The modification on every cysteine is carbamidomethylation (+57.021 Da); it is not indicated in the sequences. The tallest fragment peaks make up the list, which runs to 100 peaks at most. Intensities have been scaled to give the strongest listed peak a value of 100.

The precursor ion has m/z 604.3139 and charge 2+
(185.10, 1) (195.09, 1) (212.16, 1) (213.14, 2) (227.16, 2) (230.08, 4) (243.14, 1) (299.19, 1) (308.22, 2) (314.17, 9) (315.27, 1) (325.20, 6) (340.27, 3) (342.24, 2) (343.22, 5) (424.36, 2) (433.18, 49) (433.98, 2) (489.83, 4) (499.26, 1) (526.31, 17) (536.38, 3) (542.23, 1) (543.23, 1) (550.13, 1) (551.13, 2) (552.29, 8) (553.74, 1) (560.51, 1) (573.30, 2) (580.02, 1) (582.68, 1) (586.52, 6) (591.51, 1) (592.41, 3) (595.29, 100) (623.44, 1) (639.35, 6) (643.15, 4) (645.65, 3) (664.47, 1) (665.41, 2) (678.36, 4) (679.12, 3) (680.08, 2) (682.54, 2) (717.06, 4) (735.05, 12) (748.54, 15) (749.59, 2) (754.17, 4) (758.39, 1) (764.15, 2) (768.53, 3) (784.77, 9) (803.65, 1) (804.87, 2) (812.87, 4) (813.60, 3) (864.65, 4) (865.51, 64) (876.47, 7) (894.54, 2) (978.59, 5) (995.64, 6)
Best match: QTIPELPDER(+10) - high, 99%
Theoretical neutral mass: 1206.6120 Da; Error: +1.0 ppm; Bonds covered: 6 of 9; Precursor neutral mass: 1206.613 Da; Residues whose order the peaks leave open: Q1-T2, P7-D8, E9-R10
Annotated peaks: [(213.14, "b(2)-NH3"), (230.08, "b(2)"), (314.17, "y(2)"), (325.20, "b(3)-H2O"), (343.22, "b(3)"), (433.18, "y(7)(2+)"), (489.83, "y(8)(2+)"), (526.31, "y(4)"), (552.29, "b(5)-NH3"), (595.29, "precursor-H2O(2+)"), (639.35, "y(5)"), (665.41, "b(6)-NH3"), (682.54, "b(6)"), (768.53, "y(6)"), (865.51, "y(7)"), (876.47, "b(8)-H2O"), (894.54, "b(8)"), (978.59, "y(8)")]

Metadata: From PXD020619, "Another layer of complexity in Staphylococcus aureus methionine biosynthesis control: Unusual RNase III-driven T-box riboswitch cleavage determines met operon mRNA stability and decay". This sample is of Staphylococcus aureus subsp. aureus str. Newman origin. Digestion of the proteins employed trypsin. Spectra were acquired by CID fragmentation. The fragment scans are low resolution (about ±0.5 m/z).